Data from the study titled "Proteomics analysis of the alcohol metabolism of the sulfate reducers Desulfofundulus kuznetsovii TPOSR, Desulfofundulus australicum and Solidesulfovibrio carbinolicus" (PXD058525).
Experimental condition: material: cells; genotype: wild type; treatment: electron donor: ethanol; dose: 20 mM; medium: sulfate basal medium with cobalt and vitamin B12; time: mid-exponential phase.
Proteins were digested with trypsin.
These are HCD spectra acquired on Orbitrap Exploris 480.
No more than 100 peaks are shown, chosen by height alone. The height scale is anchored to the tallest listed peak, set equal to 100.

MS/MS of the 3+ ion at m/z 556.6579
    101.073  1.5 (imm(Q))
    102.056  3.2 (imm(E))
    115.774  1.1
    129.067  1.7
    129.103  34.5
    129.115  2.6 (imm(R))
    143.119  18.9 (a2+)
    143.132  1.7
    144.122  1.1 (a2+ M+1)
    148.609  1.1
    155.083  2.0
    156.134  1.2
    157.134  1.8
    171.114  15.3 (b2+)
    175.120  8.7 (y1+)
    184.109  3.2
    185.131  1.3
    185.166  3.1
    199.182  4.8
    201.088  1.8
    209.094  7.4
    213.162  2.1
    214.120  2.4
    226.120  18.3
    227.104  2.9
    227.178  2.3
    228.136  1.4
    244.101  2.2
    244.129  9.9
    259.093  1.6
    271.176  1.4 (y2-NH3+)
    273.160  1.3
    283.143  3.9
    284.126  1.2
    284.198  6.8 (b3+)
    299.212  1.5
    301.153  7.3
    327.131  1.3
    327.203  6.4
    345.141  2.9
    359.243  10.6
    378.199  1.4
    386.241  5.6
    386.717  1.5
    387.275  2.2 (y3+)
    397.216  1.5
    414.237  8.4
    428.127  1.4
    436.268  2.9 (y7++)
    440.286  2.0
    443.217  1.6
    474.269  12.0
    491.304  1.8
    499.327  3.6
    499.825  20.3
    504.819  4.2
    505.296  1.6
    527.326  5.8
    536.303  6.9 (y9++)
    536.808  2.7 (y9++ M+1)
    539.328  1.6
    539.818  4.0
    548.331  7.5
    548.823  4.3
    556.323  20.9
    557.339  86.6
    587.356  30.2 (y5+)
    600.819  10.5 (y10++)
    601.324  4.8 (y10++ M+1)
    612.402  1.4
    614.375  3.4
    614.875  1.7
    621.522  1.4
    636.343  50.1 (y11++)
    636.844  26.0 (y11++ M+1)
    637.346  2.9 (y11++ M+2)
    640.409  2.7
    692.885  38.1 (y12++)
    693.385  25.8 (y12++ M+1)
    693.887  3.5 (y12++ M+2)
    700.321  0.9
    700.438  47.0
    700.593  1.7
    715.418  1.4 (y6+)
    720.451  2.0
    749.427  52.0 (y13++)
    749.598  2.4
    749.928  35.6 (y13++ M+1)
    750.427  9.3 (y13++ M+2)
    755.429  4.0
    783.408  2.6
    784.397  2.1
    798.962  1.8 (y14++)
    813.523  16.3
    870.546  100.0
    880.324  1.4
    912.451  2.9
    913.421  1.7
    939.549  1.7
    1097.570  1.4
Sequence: AVLLAEAERQAEVLR
Chance of being right: 99%
Lower-ranked matches: -
PTMs: none
Chemical formula: C72H126N22O23
Calculated monoisotopic mass: 1666.9366 Da
Matched intensity: 40%
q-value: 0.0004
Order taken from the database: A7-E8, A11-E12, V13-L14